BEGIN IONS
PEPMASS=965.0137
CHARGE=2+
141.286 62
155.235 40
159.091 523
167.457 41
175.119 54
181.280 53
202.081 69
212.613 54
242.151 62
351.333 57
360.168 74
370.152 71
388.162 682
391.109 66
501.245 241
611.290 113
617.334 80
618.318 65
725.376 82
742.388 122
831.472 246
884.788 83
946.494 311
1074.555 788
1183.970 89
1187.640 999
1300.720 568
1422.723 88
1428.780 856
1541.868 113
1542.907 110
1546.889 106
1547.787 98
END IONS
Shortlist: {"NSWIQIIQDTINTLNR": "near certain"}
PTMs: none; Elemental formula: C84H137N25O27; Calculated monoisotopic mass: 1928.0116 Da; Mass error: +0.7 ppm; Matched intensity: 85%; Bonds covered: 10 of 15; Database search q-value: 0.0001; Protein match: A-kinase anchor protein 13 (AKAP13, Q12802); Position in protein: 2322-2337; Precursor neutral mass: 1928.013 Da; Stretches of unproven order: N1-S2, T10-I11, N12-N15
Peak annotations:
- imm(W), 159.09
- y1, 175.12
- b2, 202.08
- int. IQ, 242.15
- a3, 360.17
- b3-H2O, 370.15
- b3, 388.16
- b4, 501.25
- b5-H2O, 611.29
- y5, 617.33
- b6, 742.39
- y7, 831.47
- y8, 946.49
- y9, 1074.56
- y10, 1187.64
- y11, 1300.72
- y12, 1428.78
- y13, 1541.87

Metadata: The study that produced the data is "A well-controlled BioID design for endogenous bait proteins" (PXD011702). Sample origin: Homo sapiens. Conditions of this sample: strain: HCT116; material: cells; treatment: doxorubicin and biotin; dose: doxorubicin 1 µM; biotin 50 µM; time: 24 h; medium: McCoy's 5A with dialyzed FBS; extract: streptavidin enrichment of biotinylated proteins. Proteins were digested with trypsin. Source instrument: Q Exactive. Note that fragments of known charge are reported as if singly charged.